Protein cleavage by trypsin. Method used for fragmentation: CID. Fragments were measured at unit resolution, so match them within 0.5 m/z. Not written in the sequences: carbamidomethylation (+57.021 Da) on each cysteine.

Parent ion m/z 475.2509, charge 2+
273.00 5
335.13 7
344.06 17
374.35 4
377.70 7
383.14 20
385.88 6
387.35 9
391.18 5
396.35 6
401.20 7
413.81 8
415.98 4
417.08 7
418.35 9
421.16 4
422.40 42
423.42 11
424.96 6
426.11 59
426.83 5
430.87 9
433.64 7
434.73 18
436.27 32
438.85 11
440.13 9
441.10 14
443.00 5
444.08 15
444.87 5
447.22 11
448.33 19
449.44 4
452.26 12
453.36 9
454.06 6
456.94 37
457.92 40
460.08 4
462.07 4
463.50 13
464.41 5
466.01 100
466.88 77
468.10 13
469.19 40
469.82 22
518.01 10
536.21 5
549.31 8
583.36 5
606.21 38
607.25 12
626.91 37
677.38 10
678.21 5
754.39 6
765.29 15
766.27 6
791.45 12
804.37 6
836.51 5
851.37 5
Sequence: ASNAGTLTSK (possible, 50%) / ASNAGTITSK (possible, 50%)
These differ only by I and L, which have the same mass.
Annotated peaks (best match): precursor-H2O++ 466.01 | y6 606.21 | b5-H2O 383.14 | y4 448.33 | b4 344.06 | y6 M+1 607.25 | y8 791.45 | y7 677.38 | y5 549.31 | y3 335.13 | b5 401.20 | b3 273.00 | y7 M+1 678.21 | y4 M+1 449.44